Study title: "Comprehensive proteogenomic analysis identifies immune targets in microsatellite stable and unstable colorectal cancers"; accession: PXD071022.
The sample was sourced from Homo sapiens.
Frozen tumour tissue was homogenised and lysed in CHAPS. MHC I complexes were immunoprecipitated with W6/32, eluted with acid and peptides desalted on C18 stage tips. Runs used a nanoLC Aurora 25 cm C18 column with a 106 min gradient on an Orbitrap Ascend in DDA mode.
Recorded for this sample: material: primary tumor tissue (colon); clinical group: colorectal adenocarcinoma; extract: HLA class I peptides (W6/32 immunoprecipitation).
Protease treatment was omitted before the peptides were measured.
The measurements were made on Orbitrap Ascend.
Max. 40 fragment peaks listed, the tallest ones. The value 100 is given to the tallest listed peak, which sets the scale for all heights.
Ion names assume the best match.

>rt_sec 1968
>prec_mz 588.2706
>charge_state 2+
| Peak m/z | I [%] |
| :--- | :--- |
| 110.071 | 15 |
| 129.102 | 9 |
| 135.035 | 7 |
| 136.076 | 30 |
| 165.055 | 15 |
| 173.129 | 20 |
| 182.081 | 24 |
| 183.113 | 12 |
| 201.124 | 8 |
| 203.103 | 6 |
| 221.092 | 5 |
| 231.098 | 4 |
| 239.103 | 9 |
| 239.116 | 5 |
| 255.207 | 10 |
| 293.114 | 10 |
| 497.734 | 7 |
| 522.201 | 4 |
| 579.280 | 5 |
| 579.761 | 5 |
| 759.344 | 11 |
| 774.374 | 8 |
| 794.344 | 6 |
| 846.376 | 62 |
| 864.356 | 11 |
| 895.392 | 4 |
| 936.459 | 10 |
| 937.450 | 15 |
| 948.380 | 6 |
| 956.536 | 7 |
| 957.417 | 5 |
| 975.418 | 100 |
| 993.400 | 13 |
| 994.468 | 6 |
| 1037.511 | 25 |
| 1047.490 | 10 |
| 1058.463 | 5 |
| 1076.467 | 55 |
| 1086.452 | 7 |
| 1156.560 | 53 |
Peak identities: 136.08 immonium Y, 173.13 a2, 182.08 y1, 183.11 b2-18, 201.12 b2, 203.10 int TE-28, 221.09 y2-18, 231.10 int TE, 239.10 y2, 497.73 b9^2, 579.76 precursor-17^2, 759.34 y6, 774.37 b7, 846.38 y7, 975.42 y8, 994.47 b9, 1058.46 y9-18, 1076.47 y9
Best candidate: VTESSRNYGY (99%)
Backbone bonds with an ion: 7 of 9
Precursor neutral mass: 1174.527 Da
Stretches of unproven order: S5-N7